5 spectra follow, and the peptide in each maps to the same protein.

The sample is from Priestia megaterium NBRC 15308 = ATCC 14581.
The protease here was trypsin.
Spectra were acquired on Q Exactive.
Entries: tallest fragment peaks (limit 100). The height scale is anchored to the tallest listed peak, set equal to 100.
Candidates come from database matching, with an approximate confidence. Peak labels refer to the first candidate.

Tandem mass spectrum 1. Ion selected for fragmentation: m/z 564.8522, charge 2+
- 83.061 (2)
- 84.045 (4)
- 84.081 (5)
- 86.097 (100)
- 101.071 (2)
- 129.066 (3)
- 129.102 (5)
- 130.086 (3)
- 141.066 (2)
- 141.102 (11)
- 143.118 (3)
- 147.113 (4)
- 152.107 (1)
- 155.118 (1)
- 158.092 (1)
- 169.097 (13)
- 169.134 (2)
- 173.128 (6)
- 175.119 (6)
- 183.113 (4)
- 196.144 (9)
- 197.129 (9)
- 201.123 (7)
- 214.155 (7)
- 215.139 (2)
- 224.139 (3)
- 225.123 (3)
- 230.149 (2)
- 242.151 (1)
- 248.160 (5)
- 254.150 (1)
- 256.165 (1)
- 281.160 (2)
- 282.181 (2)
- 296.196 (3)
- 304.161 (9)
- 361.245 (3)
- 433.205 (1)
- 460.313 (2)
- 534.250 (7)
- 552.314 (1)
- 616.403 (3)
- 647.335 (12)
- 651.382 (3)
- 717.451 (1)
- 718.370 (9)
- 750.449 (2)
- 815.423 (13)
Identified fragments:
m/z 147.113: y1
m/z 248.160: y2
m/z 361.245: y3
m/z 460.313: y4
m/z 616.403: y6
m/z 717.451: y7
m/z 242.151: b2
m/z 129.102: y1-H2O
m/z 130.086: y1-NH3
m/z 230.149: y2-H2O
m/z 224.139: b2-H2O
m/z 225.123: b2-NH3
m/z 281.160: b3-H2O
m/z 552.314: b6-H2O
m/z 651.382: b7-H2O
m/z 750.449: b8-H2O
m/z 101.071: a1
m/z 214.155: a2
m/z 197.129: internal LT-H2O
m/z 215.139: internal LT
m/z 256.165: internal GVV
m/z 84.045: imm Q-NH3
m/z 84.081: imm K-NH3
m/z 86.097: imm L/I
Sequence: QLGLTGVVLTK (prob. 99%)
Further peaks fit a co-eluting peptide: LSIPALTEER [z=2] - y1 175.119, b2 201.123, y2 304.161, y3 433.205, y4 534.250, y5 647.335, y6 718.370, y7 815.423

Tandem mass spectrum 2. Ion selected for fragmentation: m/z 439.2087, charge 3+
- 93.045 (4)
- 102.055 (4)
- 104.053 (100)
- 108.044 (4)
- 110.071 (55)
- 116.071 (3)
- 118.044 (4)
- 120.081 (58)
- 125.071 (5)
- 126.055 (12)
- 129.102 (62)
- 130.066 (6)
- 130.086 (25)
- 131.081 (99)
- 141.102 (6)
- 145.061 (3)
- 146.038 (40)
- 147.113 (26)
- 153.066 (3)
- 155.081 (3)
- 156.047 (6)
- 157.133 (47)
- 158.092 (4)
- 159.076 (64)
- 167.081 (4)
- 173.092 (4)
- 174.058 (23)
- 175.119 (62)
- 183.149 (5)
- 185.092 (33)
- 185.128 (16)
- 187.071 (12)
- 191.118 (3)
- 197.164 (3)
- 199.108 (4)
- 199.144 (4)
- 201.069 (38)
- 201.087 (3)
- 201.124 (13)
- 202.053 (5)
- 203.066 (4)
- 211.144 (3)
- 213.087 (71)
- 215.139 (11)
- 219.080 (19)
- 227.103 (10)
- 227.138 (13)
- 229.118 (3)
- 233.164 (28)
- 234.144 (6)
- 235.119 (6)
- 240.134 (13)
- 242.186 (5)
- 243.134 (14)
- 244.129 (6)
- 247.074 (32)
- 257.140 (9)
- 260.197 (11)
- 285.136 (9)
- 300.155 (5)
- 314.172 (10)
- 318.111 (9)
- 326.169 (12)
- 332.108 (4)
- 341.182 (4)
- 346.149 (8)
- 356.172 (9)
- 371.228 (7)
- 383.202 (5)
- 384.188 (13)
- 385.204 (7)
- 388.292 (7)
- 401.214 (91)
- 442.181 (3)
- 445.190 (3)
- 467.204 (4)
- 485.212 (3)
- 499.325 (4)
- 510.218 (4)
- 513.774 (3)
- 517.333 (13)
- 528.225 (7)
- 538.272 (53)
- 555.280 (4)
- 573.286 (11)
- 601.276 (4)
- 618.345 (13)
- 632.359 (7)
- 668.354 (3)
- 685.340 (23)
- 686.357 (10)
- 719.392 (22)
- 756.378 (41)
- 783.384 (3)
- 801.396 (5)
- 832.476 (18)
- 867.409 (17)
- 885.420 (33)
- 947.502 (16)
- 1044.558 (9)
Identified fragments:
m/z 175.119: y1
m/z 401.214: y3
m/z 538.272: y4
m/z 685.340: y5
m/z 756.378: y6
m/z 885.420: y7
m/z 247.074: b2
m/z 318.111: b3
m/z 158.092: y1-NH3
m/z 383.202: y3-H2O
m/z 384.188: y3-NH3
m/z 867.409: y7-H2O
m/z 219.080: a2
m/z 300.155: internal DAI
m/z 314.172: internal AIE
m/z 356.172: internal AFH
m/z 485.212: internal EAFH
m/z 102.055: imm E
m/z 104.053: imm M
m/z 110.071: imm H
m/z 120.081: imm F
Sequence: MDAIEAFHPER (prob. 99%)
Further peaks fit a co-eluting peptide: SALPDLSDEKLK [z=3] - y1 147.113, b2 159.076, y2 260.197, y3 388.292, y4 517.333, y5 632.359, y6 719.392, y7 832.476, y8 947.502, y9 1044.558

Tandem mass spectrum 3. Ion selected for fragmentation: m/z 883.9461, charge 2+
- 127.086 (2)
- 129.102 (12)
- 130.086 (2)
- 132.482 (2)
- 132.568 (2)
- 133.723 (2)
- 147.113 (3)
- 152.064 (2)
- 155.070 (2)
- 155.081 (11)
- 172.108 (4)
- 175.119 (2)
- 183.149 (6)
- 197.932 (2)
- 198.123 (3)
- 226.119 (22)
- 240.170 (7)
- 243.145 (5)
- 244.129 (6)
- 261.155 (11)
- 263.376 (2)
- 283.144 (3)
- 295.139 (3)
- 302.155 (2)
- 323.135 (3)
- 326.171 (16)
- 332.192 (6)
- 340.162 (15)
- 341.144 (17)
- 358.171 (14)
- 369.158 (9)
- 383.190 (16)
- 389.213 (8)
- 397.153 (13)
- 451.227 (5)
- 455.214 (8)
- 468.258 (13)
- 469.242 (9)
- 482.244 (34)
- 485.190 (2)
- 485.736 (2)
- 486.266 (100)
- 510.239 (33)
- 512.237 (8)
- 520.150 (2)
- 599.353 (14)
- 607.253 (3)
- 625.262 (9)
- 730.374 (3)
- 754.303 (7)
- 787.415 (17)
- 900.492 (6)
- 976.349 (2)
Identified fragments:
m/z 147.113: y1
m/z 261.155: y2
m/z 332.192: y3
m/z 389.213: y4
m/z 486.266: y5
m/z 599.353: y6
m/z 787.415: y8
m/z 900.492: y9
m/z 397.153: b4
m/z 510.239: b5
m/z 625.262: b6
m/z 754.303: b7
m/z 129.102: y1-H2O
m/z 130.086: y1-NH3
m/z 243.145: y2-H2O
m/z 244.129: y2-NH3
m/z 469.242: y5-NH3
m/z 607.253: b6-H2O
m/z 369.158: a4
m/z 482.244: a5
m/z 127.086: internal GP-CO
m/z 155.081: internal GP
m/z 226.119: internal PGA
m/z 302.155: internal IGM
m/z 326.171: internal PLD
m/z 340.162: internal PGAN
m/z 383.190: internal GPLD
m/z 455.214: internal PLDE
Sequence: [Gln->pyro-Glu]-QMGPLDELIGMLPGANK (prob. 99%)

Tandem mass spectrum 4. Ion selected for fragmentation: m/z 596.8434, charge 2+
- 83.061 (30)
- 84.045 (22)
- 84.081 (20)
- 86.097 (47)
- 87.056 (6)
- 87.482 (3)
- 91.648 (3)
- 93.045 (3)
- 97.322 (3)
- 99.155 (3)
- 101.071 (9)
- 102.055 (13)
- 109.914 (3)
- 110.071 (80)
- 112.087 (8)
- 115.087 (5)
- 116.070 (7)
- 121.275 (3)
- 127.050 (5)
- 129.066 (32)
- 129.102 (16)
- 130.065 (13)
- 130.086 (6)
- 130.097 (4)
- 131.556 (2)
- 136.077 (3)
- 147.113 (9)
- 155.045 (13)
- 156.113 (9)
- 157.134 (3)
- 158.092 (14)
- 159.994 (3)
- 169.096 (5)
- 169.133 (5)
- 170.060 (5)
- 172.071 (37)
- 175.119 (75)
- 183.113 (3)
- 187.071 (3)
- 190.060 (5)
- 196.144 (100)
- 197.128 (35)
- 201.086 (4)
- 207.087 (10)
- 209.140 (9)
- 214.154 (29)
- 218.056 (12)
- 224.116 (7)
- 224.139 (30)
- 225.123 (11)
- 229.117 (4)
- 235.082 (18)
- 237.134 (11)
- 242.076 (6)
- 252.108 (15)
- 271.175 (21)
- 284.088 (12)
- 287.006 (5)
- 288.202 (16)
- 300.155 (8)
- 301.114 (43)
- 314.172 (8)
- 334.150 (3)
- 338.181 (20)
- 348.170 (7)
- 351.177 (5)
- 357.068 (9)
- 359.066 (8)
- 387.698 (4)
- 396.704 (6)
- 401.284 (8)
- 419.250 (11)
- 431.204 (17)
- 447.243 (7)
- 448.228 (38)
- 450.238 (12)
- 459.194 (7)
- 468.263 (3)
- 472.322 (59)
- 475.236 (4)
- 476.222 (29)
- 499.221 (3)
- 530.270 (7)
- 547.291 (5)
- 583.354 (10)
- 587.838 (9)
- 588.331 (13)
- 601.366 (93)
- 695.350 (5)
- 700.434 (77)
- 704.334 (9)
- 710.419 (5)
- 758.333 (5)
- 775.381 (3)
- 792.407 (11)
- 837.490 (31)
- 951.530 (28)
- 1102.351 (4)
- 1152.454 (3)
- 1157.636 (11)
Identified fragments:
m/z 175.119: y1
m/z 288.202: y2
m/z 401.284: y3
m/z 472.322: y4
m/z 601.366: y5
m/z 700.434: y6
m/z 837.490: y7
m/z 419.250: y7 2+
m/z 951.530: y8
m/z 792.407: b7
m/z 396.704: b7 2+
m/z 158.092: y1-NH3
m/z 271.175: y2-NH3
m/z 583.354: y5-H2O
m/z 224.139: b2-H2O
m/z 225.123: b2-NH3
m/z 338.181: b3-H2O
m/z 475.236: b4-H2O
m/z 476.222: b4-NH3
m/z 704.334: b6-NH3
m/z 775.381: b7-NH3
m/z 387.698: b7-H2O 2+
m/z 101.071: a1
m/z 214.154: a2
m/z 587.838: parent-H2O 2+
m/z 588.331: parent-NH3 2+
m/z 201.086: internal EA
m/z 209.140: internal HV-CO
m/z 224.116: internal NH-CO
m/z 229.117: internal VE
m/z 237.134: internal HV
m/z 252.108: internal NH
m/z 300.155: internal VEA
m/z 314.172: internal EAI
m/z 351.177: internal NHV
m/z 84.045: imm E-H2O
m/z 86.097: imm L/I
m/z 87.056: imm N
m/z 102.055: imm E
m/z 110.071: imm H
m/z 112.087: imm R-NH3
Sequence: QINHVEAIIR (prob. 99%)

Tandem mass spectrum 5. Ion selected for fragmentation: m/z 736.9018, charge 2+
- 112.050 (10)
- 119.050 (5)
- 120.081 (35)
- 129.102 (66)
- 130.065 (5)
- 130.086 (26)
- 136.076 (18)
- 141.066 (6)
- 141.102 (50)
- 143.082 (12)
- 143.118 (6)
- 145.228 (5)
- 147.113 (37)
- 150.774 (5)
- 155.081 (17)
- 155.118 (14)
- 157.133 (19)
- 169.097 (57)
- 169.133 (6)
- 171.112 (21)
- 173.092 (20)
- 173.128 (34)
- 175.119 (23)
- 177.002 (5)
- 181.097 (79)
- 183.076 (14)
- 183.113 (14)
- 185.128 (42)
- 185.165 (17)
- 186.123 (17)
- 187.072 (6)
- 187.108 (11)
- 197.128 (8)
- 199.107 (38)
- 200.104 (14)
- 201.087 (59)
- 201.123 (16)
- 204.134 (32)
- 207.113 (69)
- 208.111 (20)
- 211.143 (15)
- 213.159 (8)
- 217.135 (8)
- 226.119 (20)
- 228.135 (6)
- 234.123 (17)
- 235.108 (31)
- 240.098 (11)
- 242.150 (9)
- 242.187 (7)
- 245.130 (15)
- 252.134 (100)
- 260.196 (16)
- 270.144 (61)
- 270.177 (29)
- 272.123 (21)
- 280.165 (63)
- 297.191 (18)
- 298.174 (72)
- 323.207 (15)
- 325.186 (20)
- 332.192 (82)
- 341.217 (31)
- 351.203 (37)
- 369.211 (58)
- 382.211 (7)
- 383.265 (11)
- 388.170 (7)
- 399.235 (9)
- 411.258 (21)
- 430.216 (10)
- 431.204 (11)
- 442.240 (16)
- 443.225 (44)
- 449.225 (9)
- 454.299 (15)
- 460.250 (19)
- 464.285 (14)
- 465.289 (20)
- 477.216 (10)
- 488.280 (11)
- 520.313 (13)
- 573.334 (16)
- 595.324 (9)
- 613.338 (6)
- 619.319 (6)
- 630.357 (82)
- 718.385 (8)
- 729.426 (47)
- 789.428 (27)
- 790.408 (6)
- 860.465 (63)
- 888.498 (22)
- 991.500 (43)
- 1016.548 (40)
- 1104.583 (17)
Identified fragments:
m/z 147.113: y1
m/z 204.134: y2
m/z 332.192: y4
m/z 460.250: y5
m/z 573.334: y6
m/z 630.357: y7
m/z 729.426: y8
m/z 860.465: y9
m/z 991.500: y10
m/z 1104.583: y11
m/z 169.097: b2
m/z 270.144: b3
m/z 369.211: b4
m/z 613.338: b6
m/z 129.102: y1-H2O
m/z 130.086: y1-NH3
m/z 186.123: y2-H2O
m/z 187.108: y2-NH3
m/z 443.225: y5-NH3
m/z 252.134: b3-H2O
m/z 351.203: b4-H2O
m/z 464.285: b5-H2O
m/z 595.324: b6-H2O
m/z 141.102: a2
m/z 242.150: a3
m/z 341.217: a4
m/z 280.165: internal PTV-H2O
m/z 298.174: internal PTV
m/z 411.258: internal PTVI
Sequence: APTVIMMVGLQGAGK (prob. 99%)

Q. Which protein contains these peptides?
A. Signal recognition particle protein (ffh, A0A0B6AJG7).

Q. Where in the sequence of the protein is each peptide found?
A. APTVIMMVGLQGAGK (100-114), QLGLTGVVLTK (240-250), MDAIEAFHPER (280-290), QMGPLDELIGMLPGANK (343-359), QINHVEAIIR (372-381).

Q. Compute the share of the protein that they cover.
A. 64 of its 447 residues (14%).